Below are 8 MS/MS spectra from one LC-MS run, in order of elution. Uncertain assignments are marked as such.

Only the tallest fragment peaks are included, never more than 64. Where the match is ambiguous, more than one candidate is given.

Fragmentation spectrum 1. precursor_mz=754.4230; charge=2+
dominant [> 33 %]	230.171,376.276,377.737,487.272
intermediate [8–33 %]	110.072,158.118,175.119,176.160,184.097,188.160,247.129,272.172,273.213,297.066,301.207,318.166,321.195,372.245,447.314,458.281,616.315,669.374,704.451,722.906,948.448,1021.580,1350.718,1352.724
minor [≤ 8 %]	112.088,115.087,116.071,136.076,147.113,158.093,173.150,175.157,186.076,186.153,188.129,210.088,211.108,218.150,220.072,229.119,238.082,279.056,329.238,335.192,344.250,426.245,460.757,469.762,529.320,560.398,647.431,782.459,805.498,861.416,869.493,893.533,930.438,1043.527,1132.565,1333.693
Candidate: (tmt)-AADESTGSIAK(tmt)
Match confidence: 0.99
Alternative assignments: -
Modified residues: a TMT 6/10/11-plex tag on the N-terminus and a TMT 6/10/11-plex tag on K11
Neutral mass: 1506.831 Da
Ion assignments: y1 (376.276), y2 (447.314), y3 (560.398), y4 (647.431), y5 (704.451), y6 (805.498), y8 (1021.580), b1 (301.207), b2 (372.245), b3 (487.272), b4 (616.315), b7 (861.416), b8 (948.448), b10 (1132.565), b8-H2O (930.438), b9-H2O (1043.527), a1 (273.213), a2 (344.250), whole tag (230.171)

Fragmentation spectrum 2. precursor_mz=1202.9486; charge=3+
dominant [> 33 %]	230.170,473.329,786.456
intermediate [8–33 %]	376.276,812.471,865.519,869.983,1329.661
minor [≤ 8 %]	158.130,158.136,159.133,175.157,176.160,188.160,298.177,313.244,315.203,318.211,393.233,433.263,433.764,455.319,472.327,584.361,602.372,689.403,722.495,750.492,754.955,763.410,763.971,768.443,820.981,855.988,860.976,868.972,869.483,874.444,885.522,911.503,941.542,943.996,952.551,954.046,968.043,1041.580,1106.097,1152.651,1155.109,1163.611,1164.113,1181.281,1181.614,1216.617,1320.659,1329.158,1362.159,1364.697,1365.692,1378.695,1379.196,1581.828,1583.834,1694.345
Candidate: (tmt)-YK(tmt)DSAQK(tmt)DDM(ox)IFEDC(cam)GNVPSEPK(tmt) with an M+1 precursor
Match confidence: 0.99
Alternative assignments: -
Modified residues: a TMT 6/10/11-plex tag on the N-terminus, a TMT 6/10/11-plex tag on K2, a TMT 6/10/11-plex tag on K7, oxidation on M10, carbamidomethylation on C15 and a TMT 6/10/11-plex tag on K23
Neutral mass: 3605.824 Da (M+1 peak)
Ion assignments: y1 (376.276), y2 (473.329), y3 (602.372), y4 (689.403), y5 (786.456), y6 (885.522), y9 (1216.617), b1 (393.233), b2 (750.492), b3 (865.519), b3(2+) (433.263), b4 (952.551), b7(2+) (754.955), b8(2+) (812.471), b9(2+) (869.983), y2-H2O (455.319), y3-H2O (584.361), y5-H2O (768.443), y20-H2O(2+) (1362.159), b9-H2O(2+) (860.976), a2 (722.495), parent-CH4SO(3+) (1181.281), whole tag (230.170), b3(2+) M+1 (433.764), parent-CH4SO(3+) M+1 (1181.614)

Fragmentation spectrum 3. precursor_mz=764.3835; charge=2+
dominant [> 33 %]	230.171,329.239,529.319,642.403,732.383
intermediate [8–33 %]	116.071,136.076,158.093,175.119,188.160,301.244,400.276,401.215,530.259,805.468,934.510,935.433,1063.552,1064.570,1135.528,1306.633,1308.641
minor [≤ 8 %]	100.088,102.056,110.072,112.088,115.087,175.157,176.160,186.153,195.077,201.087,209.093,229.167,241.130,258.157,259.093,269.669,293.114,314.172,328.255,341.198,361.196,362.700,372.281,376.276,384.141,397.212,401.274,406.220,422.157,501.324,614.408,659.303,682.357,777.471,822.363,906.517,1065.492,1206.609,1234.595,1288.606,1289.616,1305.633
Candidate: (tmt)-VAELYEEE(me)M(ox)R
Match confidence: 0.85
Alternative assignments: (tmt)-VAELYEE(me)EM(ox)R (prob. 0.05)
Modified residues: a TMT 6/10/11-plex tag on the N-terminus, methylation on E8 and oxidation on M9
Neutral mass: 1526.752 Da
Ion assignments, assuming the first: y1 (175.119), b1 (329.239), b2 (400.276), b3 (529.319), b4 (642.403), b5 (805.468), b6 (934.510), b7 (1063.552), b8 (1206.609), y1-NH3 (158.093), y2-CH4SO (258.157), y3-CH4SO (401.215), y4-CH4SO (530.259), y5-CH4SO (659.303), y6-CH4SO (822.363), y9-CH4SO (1135.528), a1 (301.244), a2 (372.281), a3 (501.324), a4 (614.408), a5 (777.471), a6 (906.517), parent-CH4SO(2+) (732.383), int(AEL) (314.172), int(YEE) (422.157), Imm-E (102.056), Imm-R-NH3 (112.088), Imm-Y (136.076), whole tag (230.171)

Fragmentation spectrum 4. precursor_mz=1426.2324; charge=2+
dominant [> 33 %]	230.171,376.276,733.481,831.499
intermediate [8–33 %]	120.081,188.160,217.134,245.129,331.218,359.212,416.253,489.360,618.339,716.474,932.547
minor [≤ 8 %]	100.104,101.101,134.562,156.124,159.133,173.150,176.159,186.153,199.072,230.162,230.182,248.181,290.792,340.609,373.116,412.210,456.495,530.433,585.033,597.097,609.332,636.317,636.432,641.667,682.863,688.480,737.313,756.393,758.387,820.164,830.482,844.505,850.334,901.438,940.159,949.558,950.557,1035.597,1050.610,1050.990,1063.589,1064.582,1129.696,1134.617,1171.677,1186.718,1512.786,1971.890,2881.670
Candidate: (tmt)-EK(tmt)DTMATFEC(cam)ETSEPFIK(tmt) with an M+1 precursor
Match confidence: 0.99
Alternative assignments: -
Modified residues: a TMT 6/10/11-plex tag on the N-terminus, a TMT 6/10/11-plex tag on K2, carbamidomethylation on C10 and a TMT 6/10/11-plex tag on K18
Neutral mass: 2850.450 Da (M+1 peak)
Ion assignments: y1 (376.276), y2 (489.360), y3 (636.432), y4 (733.481), y6 (949.558), y7 (1050.610), b1 (359.212), b2 (716.474), b3 (831.499), b4 (932.547), b5 (1063.589), b6 (1134.617), b9(2+) (756.393), b14-NH3(2+) (1050.990), a1 (331.218), a2 (688.480), a5 (1035.597), int(PF-CO) (217.134), int(PF) (245.129), Imm-F (120.081), whole tag (230.171), y6 M+1 (950.557)

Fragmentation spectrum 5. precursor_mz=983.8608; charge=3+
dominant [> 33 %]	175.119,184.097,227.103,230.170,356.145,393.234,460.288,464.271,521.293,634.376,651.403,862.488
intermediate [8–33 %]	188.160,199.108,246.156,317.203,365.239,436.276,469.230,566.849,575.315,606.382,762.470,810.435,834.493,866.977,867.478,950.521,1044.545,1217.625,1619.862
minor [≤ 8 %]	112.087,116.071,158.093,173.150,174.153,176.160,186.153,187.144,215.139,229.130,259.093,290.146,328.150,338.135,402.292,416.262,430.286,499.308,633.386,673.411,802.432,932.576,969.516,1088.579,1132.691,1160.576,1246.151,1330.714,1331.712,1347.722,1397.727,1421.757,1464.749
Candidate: (tmt)-YAGLK(succ)PEELPTC(cam)ESLK(tmt)DTIAR
Match confidence: 0.90
Alternative assignments: -
Modified residues: a TMT 6/10/11-plex tag on the N-terminus, succinylation on K5, carbamidomethylation on C12 and a TMT 6/10/11-plex tag on K16
Neutral mass: 2948.561 Da
Ion assignments: y1 (175.119), y2 (246.156), y4 (460.288), y5 (575.315), y6 (932.576), y8 (1132.691), y8(2+) (566.849), y10 (1421.757), y12 (1619.862), y12(2+) (810.435), y13(2+) (866.977), y16(2+) (1044.545), b1 (393.234), b2 (464.271), b3 (521.293), b4 (634.376), b5 (862.488), b7 (1088.579), b8 (1217.625), b9 (1330.714), y1-NH3 (158.093), y2-NH3 (229.130), a1 (365.239), a2 (436.276), a4 (606.382), a5 (834.493), int(TI-CO) (187.144), int(PT) (199.108), int(TI) (215.139), int(PE) (227.103), int(EE) (259.093), int(PEE-H2O) (338.135), int(PEE) (356.145), int(PEEL) (469.230), int(SLK(tmt)D) (673.411), Imm-R-NH3 (112.087), whole tag (230.170), y13(2+) M+1 (867.478), b9 M+1 (1331.712)

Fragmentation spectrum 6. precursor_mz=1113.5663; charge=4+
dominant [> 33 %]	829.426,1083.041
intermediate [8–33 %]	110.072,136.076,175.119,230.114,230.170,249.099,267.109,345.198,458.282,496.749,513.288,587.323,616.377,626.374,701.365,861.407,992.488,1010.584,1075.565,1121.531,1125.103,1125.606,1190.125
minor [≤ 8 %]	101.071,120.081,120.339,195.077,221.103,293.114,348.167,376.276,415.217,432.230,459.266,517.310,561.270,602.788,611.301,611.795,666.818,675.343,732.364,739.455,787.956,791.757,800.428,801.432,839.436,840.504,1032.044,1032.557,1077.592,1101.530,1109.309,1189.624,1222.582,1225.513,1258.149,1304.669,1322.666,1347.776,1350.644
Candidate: (tmt)-DIENQYETQITQIEHEVSSSGQEVQSSAK(tmt)EVTQLR with an M+2 precursor
Match confidence: 0.50
Alternative assignments: (tmt)-DIENQYETQITQ(deam)IEHEVSSSGQEVQSSAK(tmt)EVTQLR with an M+1 precursor (prob. 0.45)
Neutral mass: 4450.236 Da (M+2 peak)
Ion assignments, assuming the first: y1 (175.119), y4 (517.310), y5 (616.377), y10 (1347.776), y12(2+) (787.956), y17(2+) (1032.044), y18(2+) (1075.565), y19(2+) (1125.103), y20(2+) (1189.624), y21(2+) (1258.149), y22(2+) (1322.666), b1 (345.198), b2 (458.282), b3 (587.323), b4 (701.365), b5 (829.426), b6 (992.488), b7 (1121.531), b8 (1222.582), b9 (1350.644), a5 (801.432), Imm-Q (101.071), Imm-H (110.072), Imm-Y (136.076), whole tag (230.170), y19(2+) M+1 (1125.606), y20(2+) M+1 (1190.125)

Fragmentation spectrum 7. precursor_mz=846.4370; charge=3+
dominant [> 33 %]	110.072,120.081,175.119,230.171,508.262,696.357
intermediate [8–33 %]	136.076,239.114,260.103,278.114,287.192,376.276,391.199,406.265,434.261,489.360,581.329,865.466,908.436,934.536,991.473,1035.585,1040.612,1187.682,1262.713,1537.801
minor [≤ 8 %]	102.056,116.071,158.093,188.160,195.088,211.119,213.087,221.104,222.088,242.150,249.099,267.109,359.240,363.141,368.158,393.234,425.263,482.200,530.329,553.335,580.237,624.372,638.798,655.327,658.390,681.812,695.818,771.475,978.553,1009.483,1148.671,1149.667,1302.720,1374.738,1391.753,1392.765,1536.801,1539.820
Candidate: (tmt)-GFFDPN(deam)THENLTYLQLLER
Match confidence: 0.98
Alternative assignments: -
Modified residues: a TMT 6/10/11-plex tag on the N-terminus and deamidation on N6
Neutral mass: 2536.289 Da
Ion assignments: y1 (175.119), y4 (530.329), y5 (658.390), y6 (771.475), y7 (934.536), y8 (1035.585), y9 (1148.671), y10 (1262.713), y11 (1391.753), b1 (287.192), b2 (434.261), b3 (581.329), b4 (696.357), b6 (908.436), b7 (1009.483), y1-NH3 (158.093), y11-NH3 (1374.738), b7-H2O (991.473), a2 (406.265), a3 (553.335), int(TH-CO) (211.119), int(DP) (213.087), int(TH-H2O) (221.104), int(TH) (239.114), int(LQ) (242.150), int(HE-H2O) (249.099), int(HE) (267.109), int(THE) (368.158), int(THEN) (482.200), int(PN(deam)THE) (580.237), Imm-E (102.056), Imm-H (110.072), Imm-F (120.081), Imm-Y (136.076), whole tag (230.171), y9 M+1 (1149.667), y11 M+1 (1392.765)

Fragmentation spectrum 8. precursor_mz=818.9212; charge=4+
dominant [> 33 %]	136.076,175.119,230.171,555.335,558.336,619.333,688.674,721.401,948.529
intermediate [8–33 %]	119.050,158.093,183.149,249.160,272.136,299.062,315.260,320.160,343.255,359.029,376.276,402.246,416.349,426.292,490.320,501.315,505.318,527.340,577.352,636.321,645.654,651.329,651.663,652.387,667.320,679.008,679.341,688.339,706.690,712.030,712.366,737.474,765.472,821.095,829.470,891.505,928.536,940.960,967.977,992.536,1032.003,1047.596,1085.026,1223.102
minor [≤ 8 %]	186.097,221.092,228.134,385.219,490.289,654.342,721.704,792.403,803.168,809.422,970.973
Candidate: (tmt)-LM(ox)EPIYLVEIQC(cam)PEQVVGGIYGVLNR with a calcium ion in place of two protons (+37.947 Da); the site is not settled
Match confidence: 0.90
Alternative assignments: -
Neutral mass: 3271.656 Da
Ion assignments: y1 (175.119), y3 (402.246), y4 (501.315), y5 (558.336), y6 (721.401), y8 (891.505), y9 (948.529), y10 (1047.596), b1 (343.255), b2 (490.289), b3 (619.333), b5 (829.470), b6 (992.536), y1-NH3 (158.093), y2-NH3 (272.136), y3-NH3 (385.219), b2-CH4SO (426.292), b3-CH4SO (555.335), b4-CH4SO (652.387), b5-CH4SO (765.472), b6-CH4SO (928.536), a1 (315.260), int(YG) (221.092), int(QV) (228.134), int(YGV) (320.160), Imm-Y (136.076), whole tag (230.171)

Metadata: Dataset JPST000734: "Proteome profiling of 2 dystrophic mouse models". The origin of the sample is Mus musculus. Sample conditions: strain: C57BL/6 background; material: tibialis anterior muscle; health: mixed: healthy and Duchenne muscular dystrophy models; time: 16 weeks of age; multiplexed genotypes: wild type, mdx, mdx52 (3 mice each); fraction: IEF fraction 34. Proteolytic enzyme: trypsin. Instrument: Q Exactive, HCD.